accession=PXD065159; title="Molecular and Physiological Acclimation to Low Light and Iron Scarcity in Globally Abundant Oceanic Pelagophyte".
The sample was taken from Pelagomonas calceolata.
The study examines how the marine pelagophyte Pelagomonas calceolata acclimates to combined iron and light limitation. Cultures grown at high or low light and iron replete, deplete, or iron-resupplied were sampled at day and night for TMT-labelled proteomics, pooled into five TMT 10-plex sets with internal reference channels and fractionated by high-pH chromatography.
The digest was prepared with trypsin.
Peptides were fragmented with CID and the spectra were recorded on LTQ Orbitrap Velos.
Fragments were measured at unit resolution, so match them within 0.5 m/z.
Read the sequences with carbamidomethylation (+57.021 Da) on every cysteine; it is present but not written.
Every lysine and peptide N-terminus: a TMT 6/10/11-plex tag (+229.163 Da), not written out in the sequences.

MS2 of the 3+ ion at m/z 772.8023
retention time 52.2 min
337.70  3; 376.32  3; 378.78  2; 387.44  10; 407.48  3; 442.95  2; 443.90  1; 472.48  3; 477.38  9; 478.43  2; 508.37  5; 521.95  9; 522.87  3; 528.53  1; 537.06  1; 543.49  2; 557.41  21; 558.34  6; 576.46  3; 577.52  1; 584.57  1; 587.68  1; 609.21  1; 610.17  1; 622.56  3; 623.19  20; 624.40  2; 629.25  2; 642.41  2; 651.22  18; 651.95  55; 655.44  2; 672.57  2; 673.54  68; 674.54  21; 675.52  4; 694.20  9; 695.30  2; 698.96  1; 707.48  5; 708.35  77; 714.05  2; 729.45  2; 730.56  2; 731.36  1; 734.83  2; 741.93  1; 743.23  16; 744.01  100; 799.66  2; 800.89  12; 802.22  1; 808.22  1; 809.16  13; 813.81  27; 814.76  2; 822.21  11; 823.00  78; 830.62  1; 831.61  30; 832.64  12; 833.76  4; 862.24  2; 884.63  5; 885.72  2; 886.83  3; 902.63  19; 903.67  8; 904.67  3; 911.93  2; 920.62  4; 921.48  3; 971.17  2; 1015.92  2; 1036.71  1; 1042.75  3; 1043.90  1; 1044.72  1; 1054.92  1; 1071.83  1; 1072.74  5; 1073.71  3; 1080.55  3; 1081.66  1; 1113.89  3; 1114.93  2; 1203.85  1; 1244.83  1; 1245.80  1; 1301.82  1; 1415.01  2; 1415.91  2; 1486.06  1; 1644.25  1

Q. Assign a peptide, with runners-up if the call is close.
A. KADIGVAMGIAGTPVTK (99%)

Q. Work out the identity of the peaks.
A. 376.32 y(1) | 387.44 b(3)++ | 472.48 b(5)++ | 477.38 y(2) | 478.43 y(2) M+1 | 508.37 y(8)++ | 521.95 b(6)++ | 557.41 b(7)++ | 576.46 y(3) | 623.19 b(8)++ | 651.22 b(9)++ | 673.54 y(4) | 674.54 y(4) M+1 | 708.35 b(10)++ | 743.23 b(11)++ | 813.81 b(13)-H2O++ | 831.61 y(6) | 832.64 y(6) M+1 | 862.24 b(14)-H2O++ | 884.63 y(7)-H2O | 885.72 y(7)-H2O M+1 | 902.63 y(7) | 903.67 y(7) M+1 | 920.62 b(15)++ | 1042.75 b(6) | 1043.90 b(6) M+1 | 1072.74 y(9) | 1073.71 y(9) M+1 | 1113.89 b(7) | 1114.93 b(7) M+1 | 1244.83 b(8) | 1245.80 b(8) M+1 | 1301.82 b(9) | 1415.01 b(10) | 1415.91 b(10) M+1

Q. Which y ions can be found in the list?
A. y1, y2, y3, y4, y6, y7, y8 and y9.

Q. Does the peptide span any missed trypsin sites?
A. The enzyme failed to cut after K1, giving a count of 1.

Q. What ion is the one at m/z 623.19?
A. The peak at m/z 623.19 is assigned to b(8)++, which represents the first 8 residues (KADIGVAM), charge 2+.